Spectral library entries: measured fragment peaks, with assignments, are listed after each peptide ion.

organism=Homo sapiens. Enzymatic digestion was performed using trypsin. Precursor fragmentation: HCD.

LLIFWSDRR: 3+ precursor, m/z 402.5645
112.087 43 R-NH3 immonium
115.171 11
120.081 179 F immonium
122.626 22
129.341 10
129.399 10
130.065 13
132.081 14
144.080 17
157.108 11 y1-H2O
159.092 117 W immonium
166.114 147 y2²⁺
175.087 45
175.119 222 y1
199.180 653 a2
227.175 245 b2
233.165 140 internal IF-CO
261.160 52 internal IF
267.143 11 y4²⁺
271.188 20
306.160 40 internal FW-CO
313.209 55 y2-H2O
314.191 31 y2-NH3
331.220 263 y2
334.155 41 internal FW
343.156 18
351.670 13 y5-NH3²⁺
360.182 115 y5²⁺
371.135 16 internal WSD-H2O
372.120 16
374.243 10 internal LIF
389.146 41 internal WSD
424.711 18 y6-H2O²⁺
425.207 23 y6-NH3²⁺
433.717 389 y6²⁺
447.241 17 internal IFW
473.245 13
474.242 10
481.253 20 y7-H2O²⁺
490.259 999 y7²⁺
504.249 20
515.268 17 y4-H2O
516.253 72 y4-NH3
533.276 31 y4
536.218 30 internal FWSD
545.247 13 internal WSDR
546.801 390 y8²⁺
553.785 12
563.258 16
631.286 12
649.297 27
659.321 19
677.336 10
692.314 15
701.349 29 y5-H2O
702.333 101 y5-NH3
710.324 16
719.359 44 y5
805.398 14
806.394 23
823.409 28
848.411 15 y6-H2O
849.402 85 y6-NH3
866.426 21 y6
ID confidence: very strong, 99%

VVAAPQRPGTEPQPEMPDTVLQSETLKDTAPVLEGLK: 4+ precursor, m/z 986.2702
115.087 127
120.081 81
129.103 137 y1-H2O
136.076 96
147.113 107 y1
171.113 92 internal VA
171.150 997 a2
175.119 98
197.129 83 internal PV
198.124 89 internal PQ-CO
199.108 87 internal EP-CO
199.145 936 b2
201.124 57 internal TV
213.088 57 internal PD
225.160 69
226.119 439 internal PQ
227.103 399 internal EP
242.151 179 internal LQ
270.182 999 b3
313.224 147 a4
317.219 180 y3
326.172 76
341.219 296 b4
358.144 186 internal PEM
365.129 112
371.229 122
382.221 66 internal PQR
413.203 65 internal PDTV
440.736 75
446.262 88 y4
450.218 67
452.215 58 internal EPQP
496.250 113
531.771 60
559.347 101 y5
571.263 66
572.271 72
609.301 72
666.357 57 b13²⁺
722.434 146 b7
743.875 74
744.373 154
747.919 84
752.079 76 y21³⁺
755.468 237 y7
766.386 180
796.094 84
826.501 72 y8
834.414 71
837.431 59
864.975 57 y16²⁺
865.476 78 y16²⁺ isotope
871.126 188 y24³⁺
871.459 343 y24³⁺ isotope
905.450 68
908.466 140
921.521 127 y17²⁺
927.551 108 y9
946.504 67
963.505 99
971.557 65
973.501 81
976.973 72
977.458 57
991.499 388
1021.573 131 y19²⁺
1042.582 214 y10
1052.520 89
1053.538 61
1062.541 73
1078.610 71 a11
1079.092 65 y20²⁺
1079.601 101 y20²⁺ isotope
1106.598 604 b11
1127.616 964 y21²⁺
1133.574 189
1170.680 143 y11
1193.138 218 y22²⁺
1195.625 114
1201.292 530 y33³⁺
1216.611 69
1217.596 124
1224.967 90 y34³⁺
1242.973 87
1248.651 361 y35³⁺
1269.722 164
1281.682 61 y36³⁺
1291.614 72
1297.685 75
1303.722 77 a13
1306.186 745 y24²⁺
1321.537 70
1331.713 377 b13
1348.642 60
1385.820 59
1486.742 99
1487.740 240
1494.831 133
1600.885 88 y15
1740.864 182
ID confidence: very strong, 99%

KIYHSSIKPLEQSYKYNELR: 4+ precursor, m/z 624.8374
101.071 19 Q immonium
101.108 25 a1
102.055 18 E immonium
110.072 108 H immonium
120.081 16
129.102 999
130.086 17
136.076 251 Y immonium
147.113 40
166.061 20
173.128 18
175.119 88 y1
183.149 64 internal PL-CO
185.165 16
197.165 70
209.092 20
211.144 46 internal PL
213.159 25
225.098 25 internal HS
225.160 22 b2-NH3
226.118 32
235.144 90
242.186 43 b2
243.145 35
247.144 20
260.197 18
263.139 56
273.134 21 internal YH-CO
284.103 22
288.203 171 y2
301.129 101 internal YH
340.186 30 internal PLE
342.213 32
347.679 16 y5²⁺
349.684 16 b6-H2O²⁺
358.690 15 b6²⁺
388.161 16 internal YHS
401.234 18
411.727 34 y6²⁺
414.213 24 internal IYH
417.245 20 y3
428.209 18
468.245 19 internal PLEQ
476.735 19
479.279 35 b8²⁺
493.259 16 y7²⁺
513.932 109 y12³⁺
531.288 65 y4
536.773 17 y8²⁺
542.309 30 b4
556.630 24 y13³⁺
564.792 16
570.266 19
588.276 18
591.798 15 y9-H2O²⁺
592.295 26 y9-NH3²⁺
600.805 26 y9²⁺
616.310 22
616.578 23
616.831 31
620.334 24 p-H2O⁴⁺
620.581 138 p-NH3⁴⁺
620.831 177 p-NH3⁴⁺ isotope
621.081 153 p-NH3⁴⁺ 2nd isotope
652.346 25 y16³⁺
656.316 16 y10-H2O²⁺
665.324 46 y10²⁺
672.847 16
692.028 20
694.351 141 y5
698.031 66 y17³⁺
716.372 31 b6
721.866 43 y11²⁺
727.384 36
729.867 16
746.383 23
746.715 36
752.386 120 y18³⁺
758.378 97
761.883 23 y12-NH3²⁺
770.393 339 y12²⁺
790.080 76 y19³⁺
794.418 19
799.400 15
801.463 17 a7
807.912 111
811.446 28 b7-H2O
822.448 49 y6
829.455 69 b7
834.441 43 y13²⁺
855.444 22
889.445 20
908.471 36
926.480 17
934.499 18 y15²⁺
957.553 21 b8
978.015 51 y16²⁺
985.508 20 y7
1007.540 39
1072.541 30 y8
ID confidence: very strong, 99%